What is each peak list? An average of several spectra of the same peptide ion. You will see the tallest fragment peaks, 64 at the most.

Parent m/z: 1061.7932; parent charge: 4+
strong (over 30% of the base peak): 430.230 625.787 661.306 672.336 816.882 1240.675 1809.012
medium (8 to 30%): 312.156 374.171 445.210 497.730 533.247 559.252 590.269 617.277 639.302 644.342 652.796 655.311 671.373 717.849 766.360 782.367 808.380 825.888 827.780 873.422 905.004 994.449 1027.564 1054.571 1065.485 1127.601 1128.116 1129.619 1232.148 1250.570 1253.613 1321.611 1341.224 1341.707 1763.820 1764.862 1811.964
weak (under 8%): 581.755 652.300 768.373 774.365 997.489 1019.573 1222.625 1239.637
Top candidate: HHQTYVNNANAALESLPEFAN(deam)LPVEELITKLDQLPADK [90%]
Modifications: deamidation on N21; Cleavages seen: 15 of 37; Protein: Superoxide dismutase [Mn] (sodA, P00448); Location: 31-68; Organism: Escherichia coli
Ion assignments: 430.230 [y4] | 671.373 [y6 +QL] | 1809.012 [y16] | 905.004 [y16^2] | 1054.571 [y19^2 +AN(deam)L] | 1128.116 [y20^2 +F] | 827.780 [y22^3 +PE] | 1341.224 [y24^2 +SL] | 766.360 [b6] | 994.449 [b8 +NN] | 497.730 [b8^2] | 1065.485 [b9 +A] | 533.247 [b9^2] | 590.269 [b10^2 +N] | 1250.570 [b11 +A] | 625.787 [b11^2] | 1321.611 [b12 +A] | 661.306 [b12^2] | 717.849 [b13^2 +L] | 782.367 [b14^2 +E] | 825.888 [b15^2 +S] | 1232.148 [y22-H2O^2] | 581.755 [b10-NH3^2] | 617.277 [b11-NH3^2] | 652.300 [b12-H2O^2] | 652.796 [b12-NH3^2] | 816.882 [b15-H2O^2] | 873.422 [b16-H2O^2] | 374.171 [PEF internal] | 445.210 [PEFA internal] | 1341.707 [y24^2 M+1]

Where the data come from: The sample material stems from Escherichia coli. Fragmentation = HCD.